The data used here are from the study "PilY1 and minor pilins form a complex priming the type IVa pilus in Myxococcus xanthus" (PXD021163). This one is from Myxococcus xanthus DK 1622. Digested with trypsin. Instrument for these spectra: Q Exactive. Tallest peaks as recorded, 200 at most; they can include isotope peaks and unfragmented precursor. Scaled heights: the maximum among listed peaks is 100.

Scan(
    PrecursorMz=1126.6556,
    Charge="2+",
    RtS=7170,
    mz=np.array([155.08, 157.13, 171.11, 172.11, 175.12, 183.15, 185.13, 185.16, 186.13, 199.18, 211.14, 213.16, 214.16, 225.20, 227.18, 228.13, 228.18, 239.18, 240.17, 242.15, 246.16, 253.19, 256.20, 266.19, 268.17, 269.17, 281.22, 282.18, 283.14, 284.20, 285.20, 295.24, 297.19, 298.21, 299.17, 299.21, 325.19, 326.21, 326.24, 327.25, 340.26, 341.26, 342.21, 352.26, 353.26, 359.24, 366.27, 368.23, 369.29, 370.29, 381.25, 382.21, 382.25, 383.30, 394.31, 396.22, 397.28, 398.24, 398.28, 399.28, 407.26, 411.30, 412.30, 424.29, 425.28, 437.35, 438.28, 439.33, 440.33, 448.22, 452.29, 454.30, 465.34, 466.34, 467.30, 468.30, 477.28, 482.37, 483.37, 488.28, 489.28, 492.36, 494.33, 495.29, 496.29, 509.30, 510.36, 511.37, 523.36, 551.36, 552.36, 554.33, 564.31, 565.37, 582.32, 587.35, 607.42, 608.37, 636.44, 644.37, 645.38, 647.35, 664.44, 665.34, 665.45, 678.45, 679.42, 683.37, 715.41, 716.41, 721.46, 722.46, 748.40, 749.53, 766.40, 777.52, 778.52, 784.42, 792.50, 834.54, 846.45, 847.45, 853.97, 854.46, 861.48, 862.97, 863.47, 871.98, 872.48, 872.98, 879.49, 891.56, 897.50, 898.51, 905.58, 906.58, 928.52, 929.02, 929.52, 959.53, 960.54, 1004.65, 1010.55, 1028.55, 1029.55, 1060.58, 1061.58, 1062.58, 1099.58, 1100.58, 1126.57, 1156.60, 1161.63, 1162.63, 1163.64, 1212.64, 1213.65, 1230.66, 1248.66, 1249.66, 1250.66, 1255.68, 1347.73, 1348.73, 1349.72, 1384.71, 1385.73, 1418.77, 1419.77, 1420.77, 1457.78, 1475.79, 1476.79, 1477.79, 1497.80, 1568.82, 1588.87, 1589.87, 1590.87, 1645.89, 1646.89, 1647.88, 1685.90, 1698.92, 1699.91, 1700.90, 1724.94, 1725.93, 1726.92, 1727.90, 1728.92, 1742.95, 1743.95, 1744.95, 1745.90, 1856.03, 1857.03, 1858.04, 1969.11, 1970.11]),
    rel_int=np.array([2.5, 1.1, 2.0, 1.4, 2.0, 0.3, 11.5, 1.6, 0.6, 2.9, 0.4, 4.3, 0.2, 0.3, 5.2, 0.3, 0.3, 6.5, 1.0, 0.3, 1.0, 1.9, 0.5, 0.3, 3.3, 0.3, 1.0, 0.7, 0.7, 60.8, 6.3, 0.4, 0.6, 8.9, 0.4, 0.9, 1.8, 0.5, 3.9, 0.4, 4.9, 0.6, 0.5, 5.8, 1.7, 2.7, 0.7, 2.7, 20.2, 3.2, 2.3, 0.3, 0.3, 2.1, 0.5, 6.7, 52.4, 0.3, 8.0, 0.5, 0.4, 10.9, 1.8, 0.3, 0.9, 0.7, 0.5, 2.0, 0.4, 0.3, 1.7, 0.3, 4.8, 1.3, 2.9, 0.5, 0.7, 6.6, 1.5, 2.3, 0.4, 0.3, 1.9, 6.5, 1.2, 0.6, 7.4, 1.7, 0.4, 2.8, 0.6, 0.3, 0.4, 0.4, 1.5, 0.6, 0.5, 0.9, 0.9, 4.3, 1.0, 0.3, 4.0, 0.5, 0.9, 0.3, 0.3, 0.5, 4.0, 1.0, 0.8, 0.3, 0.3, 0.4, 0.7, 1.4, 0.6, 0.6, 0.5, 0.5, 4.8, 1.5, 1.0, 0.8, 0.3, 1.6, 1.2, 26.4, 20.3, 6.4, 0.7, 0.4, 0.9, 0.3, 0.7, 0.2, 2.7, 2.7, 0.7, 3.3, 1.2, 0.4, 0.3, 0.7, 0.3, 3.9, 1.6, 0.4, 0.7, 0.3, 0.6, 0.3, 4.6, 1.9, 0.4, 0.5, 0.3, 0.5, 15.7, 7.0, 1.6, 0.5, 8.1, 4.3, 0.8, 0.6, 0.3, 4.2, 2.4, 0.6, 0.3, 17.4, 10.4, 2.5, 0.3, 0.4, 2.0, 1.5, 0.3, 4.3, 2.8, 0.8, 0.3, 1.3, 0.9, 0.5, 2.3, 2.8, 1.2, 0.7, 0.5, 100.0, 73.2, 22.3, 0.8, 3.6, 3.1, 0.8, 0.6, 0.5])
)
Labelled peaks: int(PG) = 155.08; a2 = 157.13; int(AV) = 171.11; y1 = 175.12; int(IP-CO) = 183.15; b2 = 185.13; int(VL-CO) = 185.16; b2 isotope = 186.13; int(LI-CO) = 199.18; int(IP) = 211.14; int(VL) = 213.16; int(VL) isotope = 214.16; int(LI) = 227.18; int(GLG) = 228.13; int(LI) isotope = 228.18; int(LGA) = 242.15; y2 = 246.16; a3 = 256.20; b3-H2O = 266.19; int(IPG) = 268.17; int(IPG) isotope = 269.17; b3 = 284.20; b3 isotope = 285.20; int(GLGA) = 299.17; int(PGLG) = 325.19; int(VLI) = 326.24; int(VLI) isotope = 327.25; y3-NH3 = 342.21; y3 = 359.24; a4 = 369.29; a4 isotope = 370.29; int(LIPG) = 381.25; int(LIPG) isotope = 382.25; int(PGLGA) = 396.22; b4 = 397.28; b4 isotope = 398.28; b4 2nd isotope = 399.28; a5 = 482.37; a5 isotope = 483.37; y4 = 488.28; y4 isotope = 489.28; b5-H2O = 492.36; int(PGLGAV) = 495.29; int(PGLGAV) isotope = 496.29; b5 = 510.36; b5 isotope = 511.37; y5 = 587.35; b6 = 607.42; a7 = 636.44; y6 = 644.37; y6 isotope = 645.38; b7 = 664.44; y7 = 715.41; y7 isotope = 716.41; a8 = 749.53; b8 = 777.52; b8 isotope = 778.52; b9 = 834.54; y8 = 846.45; y8 isotope = 847.45; y18-H2O^2+ = 862.97; y18-H2O^2+ isotope = 863.47; y18^2+ = 871.98; y18^2+ isotope = 872.48; y18^2+ 2nd isotope = 872.98; b10 = 905.58; b10 isotope = 906.58; y19^2+ = 928.52; y19^2+ isotope = 929.02; y19^2+ 2nd isotope = 929.52; y9 = 959.53; y9 isotope = 960.54; b11 = 1004.65; y10 = 1060.58; y10 isotope = 1061.58; y10 2nd isotope = 1062.58; y11 = 1161.63; y11 isotope = 1162.63; y11 2nd isotope = 1163.64; y12 = 1248.66; y12 isotope = 1249.66; y12 2nd isotope = 1250.66; y13 = 1347.73; y13 isotope = 1348.73; y13 2nd isotope = 1349.72; y14 = 1418.77; y14 isotope = 1419.77; y14 2nd isotope = 1420.77; y15-H2O = 1457.78; y15 = 1475.79; y15 isotope = 1476.79; y15 2nd isotope = 1477.79; y16 = 1588.87; y16 isotope = 1589.87; y16 2nd isotope = 1590.87; y17 = 1645.89; y17 isotope = 1646.89; y18-H2O = 1724.94; y18-NH3 = 1725.93; y18-NH3 isotope = 1726.92; y18 = 1742.95; y18 isotope = 1743.95; y18 2nd isotope = 1744.95; y19 = 1856.03; y19 isotope = 1857.03; y19 2nd isotope = 1858.04; y20 = 1969.11; y20 isotope = 1970.11
Peptide matches:
#1 LAVLIPGLGAVSTTLMAGVELAR, probability 99%
Calculated mass: 2251.2974 Da
Share of listed intensity explained: 86%
Bond coverage: 21 of 22
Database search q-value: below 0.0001
Protein match: Myo-inositol-1-phosphate synthase (MXAN_0452, Q1DF51)
Position in protein: 14-36
Species: Myxococcus xanthus
Precursor neutral mass: 2251.297 Da
Residues whose order the peaks leave open: L1-A2